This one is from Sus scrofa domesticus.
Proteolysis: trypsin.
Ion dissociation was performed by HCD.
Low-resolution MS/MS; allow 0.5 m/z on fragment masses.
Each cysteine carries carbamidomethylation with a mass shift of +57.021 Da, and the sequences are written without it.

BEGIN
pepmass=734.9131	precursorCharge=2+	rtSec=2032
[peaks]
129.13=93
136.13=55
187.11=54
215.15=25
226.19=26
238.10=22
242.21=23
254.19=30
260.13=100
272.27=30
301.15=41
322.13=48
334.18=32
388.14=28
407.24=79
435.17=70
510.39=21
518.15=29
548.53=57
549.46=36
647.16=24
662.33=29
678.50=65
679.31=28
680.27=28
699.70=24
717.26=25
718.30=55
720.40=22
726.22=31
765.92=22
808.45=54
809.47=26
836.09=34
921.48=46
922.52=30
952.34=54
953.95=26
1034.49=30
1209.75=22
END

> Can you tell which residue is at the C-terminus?
Serine, written S.

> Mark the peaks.
260.13 y3 +PGS, 388.14 y4 +K, 808.45 y7 +KYE, 921.48 y8 +I, 1034.49 y9 +I, 518.15 y9^2, 678.50 y12^2 +TGY, 215.15 b2 +IT, 272.27 b3 +G, 435.17 b4 +Y, 548.53 b5 +I, 952.34 b8 +IKY, 1209.75 b10 +EK, 242.21 y3-18, 662.33 y6-18, 254.19 b3-18, 187.11 a2, 407.24 a4, 726.22 parent-18^2, 136.13 imm(Y), 809.47 y7+i, 922.52 y8+i

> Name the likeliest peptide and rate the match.
ITGYIIKYEKPGS, 90%